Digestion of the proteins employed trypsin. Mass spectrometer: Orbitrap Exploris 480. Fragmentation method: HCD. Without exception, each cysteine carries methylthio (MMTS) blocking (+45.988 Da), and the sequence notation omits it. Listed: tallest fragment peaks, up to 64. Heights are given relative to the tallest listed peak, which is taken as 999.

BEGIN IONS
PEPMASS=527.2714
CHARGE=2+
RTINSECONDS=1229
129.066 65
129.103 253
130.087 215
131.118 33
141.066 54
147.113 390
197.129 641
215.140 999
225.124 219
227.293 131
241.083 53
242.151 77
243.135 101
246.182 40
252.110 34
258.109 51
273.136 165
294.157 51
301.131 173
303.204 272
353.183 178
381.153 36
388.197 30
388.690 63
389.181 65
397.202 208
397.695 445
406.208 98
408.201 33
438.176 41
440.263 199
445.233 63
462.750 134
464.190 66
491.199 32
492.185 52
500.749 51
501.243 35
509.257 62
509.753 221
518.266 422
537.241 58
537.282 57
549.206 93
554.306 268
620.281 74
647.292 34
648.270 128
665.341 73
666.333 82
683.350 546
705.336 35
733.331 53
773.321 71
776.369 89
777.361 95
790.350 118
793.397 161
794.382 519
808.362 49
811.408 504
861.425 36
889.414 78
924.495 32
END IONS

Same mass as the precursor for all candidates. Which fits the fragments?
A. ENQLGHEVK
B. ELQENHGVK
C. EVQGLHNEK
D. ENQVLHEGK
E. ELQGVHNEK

Answer: B, ELQENHGVK. Ion matches (b and y): 5 for A, 12 for B, 3 for C, 3 for D and 7 for E.

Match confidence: very strong, 99%
Identified fragments:
- y1-H2O, 129.103
- y1-NH3, 130.087
- y1, 147.113
- a2, 215.140
- b2-H2O, 225.124
- internal LQ, 242.151
- b2, 243.135
- y2, 246.182
- internal NH, 252.110
- internal QE, 258.109
- internal HGV, 294.157
- y3, 303.204
- b3-H2O, 353.183
- internal ENH, 381.153
- y7-H2O^2+, 397.202
- y7-NH3^2+, 397.695
- y7^2+, 406.208
- internal NHGV, 408.201
- internal ENHG, 438.176
- y4, 440.263
- y8^2+, 462.750
- p-H2O^2+, 518.266
- y5-NH3, 537.282
- y5, 554.306
- y6-H2O, 665.341
- y6, 683.350
- b6-H2O, 733.331
- b7-H2O, 790.350
- y7-H2O, 793.397
- y7-NH3, 794.382
- b7, 808.362
- y7, 811.408
- b8-H2O, 889.414
- y8, 924.495